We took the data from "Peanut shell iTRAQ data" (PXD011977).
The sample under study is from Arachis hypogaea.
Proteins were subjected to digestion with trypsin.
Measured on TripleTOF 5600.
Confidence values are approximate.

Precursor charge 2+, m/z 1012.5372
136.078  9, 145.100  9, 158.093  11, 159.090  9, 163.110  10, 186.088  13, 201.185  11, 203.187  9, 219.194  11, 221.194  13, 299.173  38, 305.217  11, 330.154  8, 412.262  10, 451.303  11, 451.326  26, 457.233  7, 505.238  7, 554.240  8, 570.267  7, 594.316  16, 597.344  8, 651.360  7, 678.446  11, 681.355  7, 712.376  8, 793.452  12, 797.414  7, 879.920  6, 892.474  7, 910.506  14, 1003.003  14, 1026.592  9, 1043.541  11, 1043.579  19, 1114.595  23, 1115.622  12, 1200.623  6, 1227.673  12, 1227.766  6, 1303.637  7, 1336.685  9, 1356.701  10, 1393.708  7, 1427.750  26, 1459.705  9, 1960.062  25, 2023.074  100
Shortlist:
  NAIINAAELASYDQVK[iTRAQ8plex], 99%
Modifications: an iTRAQ 8-plex tag on K16
Chemical formula: C82[13C]7H146N23[15N]O29
Calculated mass: 2023.0893 Da
Precursor mass error: -14.5 ppm
Matched intensity: 42%
Bond coverage: 11 of 15
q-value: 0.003
Measured neutral mass: 2023.060 Da
Order not shown by the fragments: N1-A2, N5-A6, S11-Y12, Q14-V15
Peak labels: 299.17 = b3, 451.33 = y1, 1427.75 = y10, 1114.60 = y7, 1043.58 = y6, 910.51 = b9, 186.09 = b2, 793.45 = y4, 1227.67 = y8, 158.09 = a2, 305.22 = intact tag, 678.45 = y3, 1356.70 = y9, 412.26 = b4, 136.08 = Y immonium, 597.34 = b6, 651.36 = b7-NH3, 797.41 = b8, 892.47 = b9-H2O